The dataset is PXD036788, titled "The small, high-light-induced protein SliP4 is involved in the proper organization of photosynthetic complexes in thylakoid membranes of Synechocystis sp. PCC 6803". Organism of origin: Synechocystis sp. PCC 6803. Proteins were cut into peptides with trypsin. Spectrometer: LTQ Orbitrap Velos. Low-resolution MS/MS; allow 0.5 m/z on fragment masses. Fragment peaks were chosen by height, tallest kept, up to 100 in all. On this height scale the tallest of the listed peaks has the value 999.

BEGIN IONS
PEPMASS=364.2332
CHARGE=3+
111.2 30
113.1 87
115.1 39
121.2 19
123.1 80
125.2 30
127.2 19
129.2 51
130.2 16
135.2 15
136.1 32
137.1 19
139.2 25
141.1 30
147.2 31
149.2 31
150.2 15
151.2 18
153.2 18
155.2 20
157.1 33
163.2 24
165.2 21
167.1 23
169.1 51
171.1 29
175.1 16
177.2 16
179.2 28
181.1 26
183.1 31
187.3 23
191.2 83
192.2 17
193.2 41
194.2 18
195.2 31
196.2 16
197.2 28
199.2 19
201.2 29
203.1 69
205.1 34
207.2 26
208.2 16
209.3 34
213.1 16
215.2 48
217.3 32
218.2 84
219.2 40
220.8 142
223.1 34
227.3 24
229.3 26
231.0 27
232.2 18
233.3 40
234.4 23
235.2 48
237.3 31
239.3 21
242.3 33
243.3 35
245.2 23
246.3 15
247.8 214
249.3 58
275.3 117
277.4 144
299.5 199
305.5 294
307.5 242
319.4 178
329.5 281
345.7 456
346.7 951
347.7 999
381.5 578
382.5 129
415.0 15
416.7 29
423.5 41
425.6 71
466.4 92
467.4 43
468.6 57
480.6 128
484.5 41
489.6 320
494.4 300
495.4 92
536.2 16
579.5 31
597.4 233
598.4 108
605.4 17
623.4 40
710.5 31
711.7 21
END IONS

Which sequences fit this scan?
LKILEIYAK, 95%

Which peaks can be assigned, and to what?
ion	m/z
Imm-Y	136.1
y1	147.2
y3^2+	191.2
y2	218.2
b2	242.3
y4^2+	247.8
b5^2+	299.5
b6-H2O^2+	346.7
y3	381.5
y3 13C	382.5
y8-H2O^2+	480.6
y8^2+	489.6
y4	494.4
y4 13C	495.4
b5	597.4
b5 13C	598.4
y5	623.4
b6	710.5

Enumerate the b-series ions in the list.
b2, b5 and b6.